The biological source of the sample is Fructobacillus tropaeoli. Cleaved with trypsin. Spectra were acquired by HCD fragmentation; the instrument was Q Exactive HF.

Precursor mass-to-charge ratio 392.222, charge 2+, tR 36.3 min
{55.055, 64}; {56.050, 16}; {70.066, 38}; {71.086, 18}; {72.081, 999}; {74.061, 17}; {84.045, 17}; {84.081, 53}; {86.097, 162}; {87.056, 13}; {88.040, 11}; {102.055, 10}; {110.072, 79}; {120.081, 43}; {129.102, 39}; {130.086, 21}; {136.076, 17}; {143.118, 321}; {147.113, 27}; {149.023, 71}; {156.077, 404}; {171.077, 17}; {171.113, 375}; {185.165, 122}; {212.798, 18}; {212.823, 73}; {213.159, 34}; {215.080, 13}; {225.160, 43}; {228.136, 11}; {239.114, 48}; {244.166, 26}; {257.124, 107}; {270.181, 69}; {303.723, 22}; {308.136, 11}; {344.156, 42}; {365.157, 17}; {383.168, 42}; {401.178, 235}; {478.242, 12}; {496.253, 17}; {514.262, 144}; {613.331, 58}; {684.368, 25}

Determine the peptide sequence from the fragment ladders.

With a charge of 2+, the precursor at m/z 392.222 amounts to 782.429 Da as a neutral molecule.

y fragments, read from the C-terminus, starting with one water and one proton (19.018):
y1 156.077: +137.059 = H
y2 257.124: +101.047 = T
y3 344.156: +87.032 = S
y4 401.178: +57.022 = G
y5 514.262: +113.084 = L/I
y6 613.331: +99.069 = V
y7 684.368: +71.037 = A
Remainder from the last y ion to MH+: 99.07 = V

The b series is read from the N-terminus and starts from a proton (1.007):
b2 171.113: +170.106 = a mass that would fit A + V, or G + L/I
b3 270.181: +99.068 = V

Calculated mass 782.429 Da; matched peptide VAVIGSTH. The mass differences alone cannot distinguish L from I.

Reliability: very strong
Fragment ions:
| m/z | ion |
|---|---|
| 72.081 | V immonium |
| 74.061 | T immonium |
| 86.097 | L/I immonium |
| 110.072 | H immonium |
| 143.118 | a2+ |
| 156.077 | y1+ |
| 171.113 | b2+ |
| 185.165 | int VI-CO |
| 213.159 | int VI |
| 239.114 | y2-H2O+ |
| 257.124 | y2+ |
| 270.181 | b3+ |
| 344.156 | y3+ |
| 383.168 | y4-H2O+ |
| 401.178 | y4+ |
| 496.253 | y5-H2O+ |
| 514.262 | y5+ |
| 613.331 | y6+ |
| 684.368 | y7+ |